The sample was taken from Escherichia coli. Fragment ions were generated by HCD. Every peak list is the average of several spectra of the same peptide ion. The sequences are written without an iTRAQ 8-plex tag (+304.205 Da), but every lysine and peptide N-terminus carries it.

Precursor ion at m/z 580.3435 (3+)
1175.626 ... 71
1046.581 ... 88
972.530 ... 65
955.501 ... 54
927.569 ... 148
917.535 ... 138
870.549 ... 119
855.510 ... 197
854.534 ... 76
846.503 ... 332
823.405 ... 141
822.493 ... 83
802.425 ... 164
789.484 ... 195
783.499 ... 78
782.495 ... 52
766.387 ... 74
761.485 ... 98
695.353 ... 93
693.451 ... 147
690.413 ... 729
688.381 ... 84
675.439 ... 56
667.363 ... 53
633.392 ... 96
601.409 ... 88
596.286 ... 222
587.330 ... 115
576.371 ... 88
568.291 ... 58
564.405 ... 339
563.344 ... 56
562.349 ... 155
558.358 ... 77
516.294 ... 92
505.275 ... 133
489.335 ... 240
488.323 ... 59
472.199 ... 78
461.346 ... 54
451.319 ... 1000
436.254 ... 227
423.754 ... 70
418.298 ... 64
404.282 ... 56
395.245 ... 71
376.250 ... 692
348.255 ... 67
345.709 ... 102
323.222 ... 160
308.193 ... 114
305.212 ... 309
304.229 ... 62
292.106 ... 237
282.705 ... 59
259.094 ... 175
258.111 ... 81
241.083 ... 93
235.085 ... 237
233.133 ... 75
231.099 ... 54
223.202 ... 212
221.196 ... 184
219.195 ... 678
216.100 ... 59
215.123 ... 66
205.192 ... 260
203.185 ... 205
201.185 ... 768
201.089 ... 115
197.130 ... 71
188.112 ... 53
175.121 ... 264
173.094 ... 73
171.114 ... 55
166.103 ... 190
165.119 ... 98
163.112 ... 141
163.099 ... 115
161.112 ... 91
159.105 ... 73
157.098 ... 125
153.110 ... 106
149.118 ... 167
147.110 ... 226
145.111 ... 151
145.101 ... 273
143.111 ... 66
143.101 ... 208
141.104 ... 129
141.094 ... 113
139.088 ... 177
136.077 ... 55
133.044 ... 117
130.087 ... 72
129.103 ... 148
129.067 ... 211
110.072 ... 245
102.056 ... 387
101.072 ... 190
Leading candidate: ALSGGVGAEELK - 0.99
Formula: C62[13C]14H131N19[15N]2O24
Theoretical neutral mass: 1738.0086 Da
Share of listed intensity explained: 33%
Bond coverage: 11 of 11
Protein match: Dye-decolorizing peroxidase YfeX (yfeX, P76536)
Protein's organism: Escherichia coli
Order not fixed by the main ion series: none
Peak assignments: 102.056 Imm-E | 258.111 GAE internal | 282.705 y2++ | 305.212 intact tag | 348.255 a1 | 376.250 b1 | 451.319 y1 | 461.346 a2 | 489.335 b2 | 558.358 b3-H2O | 564.405 y2 | 576.371 b3 | 633.392 b4 | 675.439 y3-H2O | 690.413 b5 | 693.451 y3 | 761.485 a6 | 789.484 b6 | 822.493 y4 | 846.503 b7 | 917.535 b8 | 1046.581 b9 | 1175.626 b10